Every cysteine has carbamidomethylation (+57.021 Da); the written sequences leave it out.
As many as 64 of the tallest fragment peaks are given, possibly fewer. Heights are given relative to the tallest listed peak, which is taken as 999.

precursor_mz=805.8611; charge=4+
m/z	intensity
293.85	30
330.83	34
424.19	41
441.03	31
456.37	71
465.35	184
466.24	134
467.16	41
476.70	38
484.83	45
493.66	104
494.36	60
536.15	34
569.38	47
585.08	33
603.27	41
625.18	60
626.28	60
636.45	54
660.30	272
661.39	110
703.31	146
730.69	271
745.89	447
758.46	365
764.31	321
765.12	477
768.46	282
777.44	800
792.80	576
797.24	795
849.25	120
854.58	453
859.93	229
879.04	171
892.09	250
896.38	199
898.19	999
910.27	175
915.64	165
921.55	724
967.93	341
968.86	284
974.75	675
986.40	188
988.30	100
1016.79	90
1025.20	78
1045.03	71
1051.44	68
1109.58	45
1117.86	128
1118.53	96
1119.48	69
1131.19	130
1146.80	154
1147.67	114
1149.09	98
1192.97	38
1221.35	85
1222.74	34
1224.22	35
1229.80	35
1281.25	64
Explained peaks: 330.83 -> y8^2+, 465.35 -> y11^2+, 493.66 -> y12^2+, 569.38 -> b7-H2O, 603.27 -> y7, 660.30 -> y8, 661.39 -> y8 isotope, 703.31 -> b26^3+ or y25-H2O^3+, 745.89 -> b27^3+, 764.31 -> b9-NH3, 765.12 -> b28^3+, 797.24 -> b29^3+, 854.58 -> b31^3+, 859.93 -> y31^3+, 879.04 -> y32^3+, 896.38 -> b21^2+, 898.19 -> y33^3+, 921.55 -> y34^3+, 986.40 -> y12, 1045.03 -> b26-H2O^2+, 1117.86 -> b27^2+, 1146.80 -> b28^2+, 1281.25 -> b31^2+
Suggested sequence: DGQGTAGGHGSGGGQR(+6)PGGGHGSGGGQGPGDGHGSGGGK(+4)
Est. probability: 90%
Molecular formula: C117[13C]6H184[2H]4N52O51
Mass error: -0.5 ppm
Bond coverage: 10 of 38
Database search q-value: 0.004
Species: Homo sapiens
Neutral mass: 3219.415 Da
Residues the ladder does not order: D1-T5, H9-H21, G22-Q27, G30-D31, H33-K39

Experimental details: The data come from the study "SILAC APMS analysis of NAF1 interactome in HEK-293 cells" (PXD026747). The biological source of the sample is Homo sapiens. The sample: strain: Flp-In T-REx 293; material: cells; time: 3 h induction. The sample was digested using trypsin. Acquisition was done on LTQ Orbitrap Elite. MS2 resolution: low (0.5 m/z tolerance).